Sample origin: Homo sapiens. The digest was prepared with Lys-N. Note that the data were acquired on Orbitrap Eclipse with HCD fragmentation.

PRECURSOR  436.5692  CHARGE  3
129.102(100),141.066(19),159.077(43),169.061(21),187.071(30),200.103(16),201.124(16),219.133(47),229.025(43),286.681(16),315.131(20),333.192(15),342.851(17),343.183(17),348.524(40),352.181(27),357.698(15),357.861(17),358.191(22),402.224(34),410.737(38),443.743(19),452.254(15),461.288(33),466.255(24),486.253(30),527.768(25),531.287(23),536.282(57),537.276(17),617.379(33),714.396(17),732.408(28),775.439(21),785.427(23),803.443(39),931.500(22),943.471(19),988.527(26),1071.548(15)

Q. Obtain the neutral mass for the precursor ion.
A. 1306.686 Da. Working: subtract the proton mass 1.00728 from the m/z, then multiply by 3.

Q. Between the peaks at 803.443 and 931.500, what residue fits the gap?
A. Delta = 128.057; match: glutamine (Q) (residue mass 128.059).

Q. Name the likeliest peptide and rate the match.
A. KGFKGVDAQGTLS
Assignment confidence: secure, 99%

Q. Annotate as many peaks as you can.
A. 219.13 y2; 333.19 b3; 461.29 b4; 617.38 b6; 732.41 b7; 803.44 b8; 402.22 b8^2; 931.50 b9; 466.26 b9^2; 988.53 b10; 201.12 y2-18; 714.40 b7-18; 357.70 b7-18^2; 358.19 b7-17^2; 785.43 b8-18; 486.25 b10-17^2; 1071.55 b11-18; 536.28 b11-18^2; 141.07 internal-GT-18; 159.08 internal-GT; 187.07 internal-DA; 200.10 internal-AQ; 315.13 internal-DAQ